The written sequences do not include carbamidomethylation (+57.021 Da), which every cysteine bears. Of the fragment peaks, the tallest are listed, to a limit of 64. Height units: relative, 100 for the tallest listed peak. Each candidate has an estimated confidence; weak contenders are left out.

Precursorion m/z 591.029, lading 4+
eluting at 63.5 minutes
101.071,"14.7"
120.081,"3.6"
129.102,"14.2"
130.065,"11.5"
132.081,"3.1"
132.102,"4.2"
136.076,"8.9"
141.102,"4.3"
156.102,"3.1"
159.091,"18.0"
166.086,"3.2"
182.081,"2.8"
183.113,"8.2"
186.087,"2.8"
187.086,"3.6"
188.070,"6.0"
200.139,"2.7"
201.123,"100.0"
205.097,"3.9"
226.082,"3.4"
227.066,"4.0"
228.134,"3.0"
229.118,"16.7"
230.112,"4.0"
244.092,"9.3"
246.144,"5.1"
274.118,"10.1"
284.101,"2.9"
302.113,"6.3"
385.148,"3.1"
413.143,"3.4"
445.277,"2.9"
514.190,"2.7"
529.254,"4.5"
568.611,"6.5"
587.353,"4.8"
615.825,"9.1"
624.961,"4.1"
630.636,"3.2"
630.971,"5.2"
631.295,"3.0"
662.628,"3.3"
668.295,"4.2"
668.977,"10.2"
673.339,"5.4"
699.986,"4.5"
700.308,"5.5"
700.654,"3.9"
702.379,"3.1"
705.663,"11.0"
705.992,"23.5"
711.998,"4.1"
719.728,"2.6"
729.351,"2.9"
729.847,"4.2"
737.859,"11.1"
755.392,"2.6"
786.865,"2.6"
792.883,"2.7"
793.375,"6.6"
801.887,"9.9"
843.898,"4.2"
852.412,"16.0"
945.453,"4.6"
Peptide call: DLQDWTQEDERDKDAAKANL
Assignment confidence: 99%
Elemental formula: C98H153N29O39
Calculated monoisotopic mass: 2360.0880 Da
Observed mass: 2360.087 Da
Order not shown by the fragments: D1-L2, E10-K13, K17-A18
Fragment matches: y1 = 132.102; y2 = 246.144; y4 = 445.277; y6 = 587.353; y7 = 702.379; y11(2+) = 615.825; y12(2+) = 673.339; y13(2+) = 737.859; y14(2+) = 801.887; y15(2+) = 852.412; y15(3+) = 568.611; y16(2+) = 945.453; y16(3+) = 630.636; y17(3+) = 668.977; b2 = 229.118; b18(3+) = 705.992; y2-H2O = 228.134; y13-NH3(2+) = 729.351; y14-H2O(2+) = 792.883; y14-NH3(2+) = 793.375; y15-NH3(2+) = 843.898; a2 = 201.123; int(AN) = 186.087; int(AK) = 200.139; int(TQ) = 230.112; int(QD) = 244.092; int(DW-CO) = 274.118; int(DW) = 302.113; Imm-Q = 101.071; Imm-W = 159.091; y16(3+) iso1 = 630.971; y13-NH3(2+) iso1 = 729.847

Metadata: The sample comes from Homo sapiens. Sample conditions: material: prefrontal cortex, sarkosyl-insoluble filament extract; clinical group: FTLD-TDP type C; extract: sarkosyl-insoluble, chymotrypsin digest; fraction: 1. Proteolytic enzyme: chymotrypsin. MS/MS on Q Exactive Plus, fragmentation by HCD.